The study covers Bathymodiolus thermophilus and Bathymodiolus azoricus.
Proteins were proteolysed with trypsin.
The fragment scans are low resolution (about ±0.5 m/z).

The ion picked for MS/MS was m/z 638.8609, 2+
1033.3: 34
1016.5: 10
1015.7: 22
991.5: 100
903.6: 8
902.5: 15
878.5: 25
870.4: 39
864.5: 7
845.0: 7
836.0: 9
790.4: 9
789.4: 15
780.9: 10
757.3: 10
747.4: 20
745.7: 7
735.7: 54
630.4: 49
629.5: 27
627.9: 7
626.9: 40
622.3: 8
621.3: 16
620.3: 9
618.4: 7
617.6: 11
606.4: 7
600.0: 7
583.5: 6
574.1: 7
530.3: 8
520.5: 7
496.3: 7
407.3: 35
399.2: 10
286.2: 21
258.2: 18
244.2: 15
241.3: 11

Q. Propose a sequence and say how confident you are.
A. WVLMVQLYPK [99%]

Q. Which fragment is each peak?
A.
m/z 244.2: y2+
m/z 258.2: a2+
m/z 286.2: b2+
m/z 399.2: b3+
m/z 407.3: y3+
m/z 496.3: y8++
m/z 520.5: y4+
m/z 530.3: b4+
m/z 747.4: y6+
m/z 757.3: b6+
m/z 870.4: b7+
m/z 878.5: y7+
m/z 991.5: y8+
m/z 1015.7: b8-H2O+
m/z 1033.3: b8+